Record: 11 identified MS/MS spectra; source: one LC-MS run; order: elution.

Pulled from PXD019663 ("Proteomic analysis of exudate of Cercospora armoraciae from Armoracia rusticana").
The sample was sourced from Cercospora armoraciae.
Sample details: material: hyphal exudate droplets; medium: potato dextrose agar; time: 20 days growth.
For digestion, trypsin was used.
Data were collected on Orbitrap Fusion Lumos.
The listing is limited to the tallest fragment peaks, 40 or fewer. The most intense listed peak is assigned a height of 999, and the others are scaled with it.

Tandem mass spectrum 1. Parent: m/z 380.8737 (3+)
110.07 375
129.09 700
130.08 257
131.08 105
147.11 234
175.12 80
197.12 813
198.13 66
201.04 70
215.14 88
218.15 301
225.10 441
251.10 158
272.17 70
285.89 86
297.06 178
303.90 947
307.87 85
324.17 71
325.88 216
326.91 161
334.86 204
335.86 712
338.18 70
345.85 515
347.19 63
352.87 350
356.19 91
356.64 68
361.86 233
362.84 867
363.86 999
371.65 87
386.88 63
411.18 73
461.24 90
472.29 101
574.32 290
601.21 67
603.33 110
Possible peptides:
  EIVSHLNEAK selected as M+1 (very likely)
PTMs: none
Elemental formula: C49H82N14O17
Calculated monoisotopic mass: 1138.5982 Da
Observed mass: 1139.599 Da (M+1 peak)
Fragment matches: 110.07 is Imm-H, 218.15 is y2, 574.32 is y5, 147.11 is y1, 356.19 is y6++, 461.24 is y4, 215.14 is a2, 347.19 is y3

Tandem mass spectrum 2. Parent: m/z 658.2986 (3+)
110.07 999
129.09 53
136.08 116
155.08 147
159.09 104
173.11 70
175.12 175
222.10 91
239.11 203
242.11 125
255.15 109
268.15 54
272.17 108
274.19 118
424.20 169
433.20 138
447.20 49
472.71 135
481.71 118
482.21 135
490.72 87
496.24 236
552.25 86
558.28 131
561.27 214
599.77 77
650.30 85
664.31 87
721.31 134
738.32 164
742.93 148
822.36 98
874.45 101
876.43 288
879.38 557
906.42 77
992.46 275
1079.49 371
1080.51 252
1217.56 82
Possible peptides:
  HTETTWHSLGTC[Carbamidomethyl]SMAPR selected as M+1 (near certain)
PTMs: carbamidomethylation on C12
Elemental formula: C82H126N26O27S2
Calculated monoisotopic mass: 1970.8727 Da
Observed mass: 1971.874 Da (M+1 peak)
Fragment matches: 110.07 is Imm-H, 879.38 is y8, 1079.49 is y10, 992.46 is y9, 561.27 is y5, 239.11 is b2, 175.12 is y1, 738.32 is b6-H2O, 482.21 is b8-H2O++ 13C, 721.31 is y6, 481.71 is b8-H2O++, 255.15 is y2-NH3, 272.17 is y2, 159.09 is Imm-W, 822.36 is y7, 490.72 is b8++, 552.25 is b5-H2O, 599.77 is y11-H2O++, 447.20 is b7++

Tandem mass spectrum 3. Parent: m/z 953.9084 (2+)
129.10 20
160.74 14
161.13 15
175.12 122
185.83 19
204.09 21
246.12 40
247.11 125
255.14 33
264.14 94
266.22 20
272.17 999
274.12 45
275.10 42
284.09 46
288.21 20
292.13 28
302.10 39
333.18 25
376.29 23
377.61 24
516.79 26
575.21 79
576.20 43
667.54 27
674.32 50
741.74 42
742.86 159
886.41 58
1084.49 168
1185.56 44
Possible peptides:
  QYEGDETPTPDTWDPR (very likely)
PTMs: none
Elemental formula: C82H115N21O32
Calculated monoisotopic mass: 1905.8017 Da
Observed mass: 1905.802 Da
Fragment matches: 272.17 is y2, 1084.49 is y9, 175.12 is y1, 264.14 is a2, 575.21 is b5-H2O, 886.41 is y7, 674.32 is y5, 284.09 is internal EGD-H2O, 274.12 is b2-H2O, 1185.56 is y10, 576.20 is b5-NH3, 275.10 is b2-NH3, 302.10 is internal EGD, 255.14 is y2-NH3, 292.13 is b2

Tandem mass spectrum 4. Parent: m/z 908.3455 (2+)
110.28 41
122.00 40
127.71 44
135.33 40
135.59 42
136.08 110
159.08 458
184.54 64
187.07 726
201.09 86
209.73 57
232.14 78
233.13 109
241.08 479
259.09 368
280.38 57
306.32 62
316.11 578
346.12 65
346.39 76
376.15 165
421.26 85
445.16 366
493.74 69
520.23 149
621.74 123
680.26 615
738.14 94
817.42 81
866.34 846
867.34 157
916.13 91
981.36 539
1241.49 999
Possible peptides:
  DAEEEPYDWC[Carbamidomethyl]C[Carbamidomethyl]QGR selected as M+1 (near certain)
PTMs: carbamidomethylation on C10 and carbamidomethylation on C11
Elemental formula: C74H103N21O29S2
Calculated monoisotopic mass: 1813.6672 Da
Observed mass: 1814.676 Da (M+1 peak)
Fragment matches: 1241.49 is y9, 866.34 is y6, 187.07 is b2, 680.26 is y5, 316.11 is b3, 981.36 is y7, 241.08 is internal EE-H2O, 159.08 is a2, 259.09 is internal EE, 445.16 is b4, 376.15 is internal PYD, 520.23 is y4, 136.08 is Imm-Y, 201.09 is internal AE, 232.14 is y2, 346.12 is internal C[Carbamidomethyl]QG

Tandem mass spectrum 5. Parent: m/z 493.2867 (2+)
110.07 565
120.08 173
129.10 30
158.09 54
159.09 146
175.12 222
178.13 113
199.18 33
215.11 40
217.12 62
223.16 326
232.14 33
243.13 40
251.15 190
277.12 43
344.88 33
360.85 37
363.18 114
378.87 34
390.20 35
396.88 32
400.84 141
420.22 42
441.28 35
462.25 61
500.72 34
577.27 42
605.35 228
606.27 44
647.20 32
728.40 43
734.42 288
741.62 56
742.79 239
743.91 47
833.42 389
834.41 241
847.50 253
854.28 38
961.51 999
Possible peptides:
  HLEFLLGR selected as M+1 (very likely)
PTMs: none
Elemental formula: C46H73N13O11
Calculated monoisotopic mass: 983.5553 Da
Observed mass: 984.559 Da (M+1 peak)
Fragment matches: 110.07 is Imm-H, 223.16 is a2, 734.42 is y6, 847.50 is y7, 175.12 is y1, 251.15 is b2, 120.08 is Imm-F, 158.09 is y1-NH3, 215.11 is y2-NH3, 441.28 is y4-NH3, 232.14 is y2

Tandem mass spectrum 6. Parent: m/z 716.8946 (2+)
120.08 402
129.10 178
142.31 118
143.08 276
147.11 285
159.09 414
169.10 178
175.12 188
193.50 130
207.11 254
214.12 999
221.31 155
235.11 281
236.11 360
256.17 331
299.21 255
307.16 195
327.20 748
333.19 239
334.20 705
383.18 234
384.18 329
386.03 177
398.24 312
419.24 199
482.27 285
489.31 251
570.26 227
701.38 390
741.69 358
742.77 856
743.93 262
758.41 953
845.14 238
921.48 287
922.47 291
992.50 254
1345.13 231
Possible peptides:
  AAALLAYGPDSAALK selected as M+1 (near certain)
PTMs: none
Elemental formula: C65H106N16O20
Calculated monoisotopic mass: 1430.7769 Da
Observed mass: 1431.775 Da (M+1 peak)
Fragment matches: 214.12 is b3, 758.41 is y8, 327.20 is b4, 701.38 is y7, 256.17 is internal AAL, 921.48 is y9, 147.11 is y1, 143.08 is b2, 299.21 is a4, 992.50 is y10, 489.31 is y5, 129.10 is y1-H2O

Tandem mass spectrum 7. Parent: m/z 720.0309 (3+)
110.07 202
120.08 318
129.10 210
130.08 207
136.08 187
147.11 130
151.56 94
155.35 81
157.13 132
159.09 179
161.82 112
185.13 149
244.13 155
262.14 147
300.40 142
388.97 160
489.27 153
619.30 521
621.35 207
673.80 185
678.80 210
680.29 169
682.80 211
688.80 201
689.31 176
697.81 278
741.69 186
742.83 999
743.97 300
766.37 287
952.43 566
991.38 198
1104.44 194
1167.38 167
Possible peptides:
  LALHWINENIDAFGGDKDK selected as M+2 (very likely)
PTMs: none
Elemental formula: C97H146N26O30
Calculated monoisotopic mass: 2155.0698 Da
Observed mass: 2157.071 Da (M+2 peak)
Fragment matches: 952.43 is y9, 619.30 is y6, 120.08 is Imm-F, 766.37 is y7, 129.10 is y1-H2O, 621.35 is b5, 110.07 is Imm-H, 159.09 is Imm-W, 244.13 is y2-H2O, 489.27 is b8++, 185.13 is b2, 262.14 is y2, 157.13 is a2, 147.11 is y1

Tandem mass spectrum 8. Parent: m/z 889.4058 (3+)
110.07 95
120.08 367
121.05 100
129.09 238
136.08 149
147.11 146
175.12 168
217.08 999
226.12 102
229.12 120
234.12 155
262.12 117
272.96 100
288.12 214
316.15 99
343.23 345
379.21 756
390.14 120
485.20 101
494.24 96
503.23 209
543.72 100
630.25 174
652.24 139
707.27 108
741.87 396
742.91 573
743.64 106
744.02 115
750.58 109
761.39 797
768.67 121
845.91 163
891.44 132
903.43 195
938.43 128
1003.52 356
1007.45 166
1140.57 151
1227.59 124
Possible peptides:
  TDASQEQTDVESFSHLEPAVDGFR selected as M+1 (very likely)
PTMs: none
Elemental formula: C113H169N31O44
Calculated monoisotopic mass: 2664.1940 Da
Observed mass: 2665.196 Da (M+1 peak)
Fragment matches: 217.08 is b2, 761.39 is y7, 379.21 is y3, 120.08 is Imm-F, 1003.52 is y9, 288.12 is b3, 175.12 is y1, 1140.57 is y10, 1227.59 is y11, 229.12 is internal VE, 485.20 is b5-H2O, 316.15 is internal TDV, 494.24 is y4, 110.07 is Imm-H

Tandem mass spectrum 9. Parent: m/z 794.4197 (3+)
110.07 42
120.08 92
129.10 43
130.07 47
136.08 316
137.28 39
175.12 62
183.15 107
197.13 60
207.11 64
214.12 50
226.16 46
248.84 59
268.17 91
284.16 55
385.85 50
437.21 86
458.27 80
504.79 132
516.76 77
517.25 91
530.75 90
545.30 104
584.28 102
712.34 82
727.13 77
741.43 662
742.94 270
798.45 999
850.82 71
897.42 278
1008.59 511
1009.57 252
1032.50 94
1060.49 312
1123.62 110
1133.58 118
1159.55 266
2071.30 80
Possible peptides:
  DAIHFQQGYVVNPLGPVSPVSR selected as M+1 (very likely)
PTMs: none
Elemental formula: C108H166N30O31
Calculated monoisotopic mass: 2379.2335 Da
Observed mass: 2380.237 Da (M+1 peak)
Fragment matches: 798.45 is y8, 741.43 is y7, 1008.59 is y10, 136.08 is Imm-Y, 1060.49 is b9, 897.42 is b8, 1159.55 is b10, 504.79 is y10++, 545.30 is y5, 584.28 is b5, 120.08 is Imm-F, 268.17 is internal PLG, 530.75 is b9++, 437.21 is b4, 712.34 is b6, 458.27 is y4, 175.12 is y1, 197.13 is internal PV, 284.16 is internal PVS, 214.12 is internal VN, 110.07 is Imm-H

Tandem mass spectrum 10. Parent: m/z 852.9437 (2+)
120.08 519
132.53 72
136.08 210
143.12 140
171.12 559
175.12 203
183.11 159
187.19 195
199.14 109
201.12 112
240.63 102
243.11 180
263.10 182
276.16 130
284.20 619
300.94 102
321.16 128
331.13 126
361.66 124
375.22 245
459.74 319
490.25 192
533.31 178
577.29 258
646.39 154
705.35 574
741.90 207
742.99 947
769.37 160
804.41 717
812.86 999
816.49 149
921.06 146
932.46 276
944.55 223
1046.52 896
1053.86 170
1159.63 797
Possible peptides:
  IGIFDINQVQSDVEK (near certain)
PTMs: none
Elemental formula: C75H121N19O26
Calculated monoisotopic mass: 1703.8730 Da
Observed mass: 1703.873 Da
Fragment matches: 1046.52 is y9, 804.41 is y7, 284.20 is b3, 705.35 is y6, 120.08 is Imm-F, 932.46 is y8, 577.29 is y5, 375.22 is y3, 490.25 is y4, 143.12 is a2, 276.16 is y2, 331.13 is internal QSD

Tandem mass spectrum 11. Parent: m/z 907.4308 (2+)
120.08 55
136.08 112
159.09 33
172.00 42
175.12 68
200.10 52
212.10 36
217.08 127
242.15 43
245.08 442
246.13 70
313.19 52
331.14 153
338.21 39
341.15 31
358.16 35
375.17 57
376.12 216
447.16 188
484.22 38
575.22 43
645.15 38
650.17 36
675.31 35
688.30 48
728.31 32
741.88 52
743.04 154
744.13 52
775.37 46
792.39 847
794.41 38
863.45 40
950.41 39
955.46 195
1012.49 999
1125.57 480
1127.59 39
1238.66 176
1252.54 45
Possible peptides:
  DEMAQLLGYPNYATAR selected as M+1 (near certain)
PTMs: none
Elemental formula: C79H121N21O26S
Calculated monoisotopic mass: 1811.8512 Da
Observed mass: 1812.847 Da (M+1 peak)
Fragment matches: 1012.49 is y9, 792.39 is y7, 1125.57 is y10, 245.08 is b2, 376.12 is b3, 955.46 is y8, 447.16 is b4, 1238.66 is y11, 331.14 is internal MAQ, 217.08 is a2, 136.08 is Imm-Y, 175.12 is y1, 375.17 is internal YPN, 313.19 is internal AQL, 200.10 is internal AQ, 688.30 is b6, 775.37 is y7-NH3, 575.22 is b5, 242.15 is internal QL, 212.10 is internal PN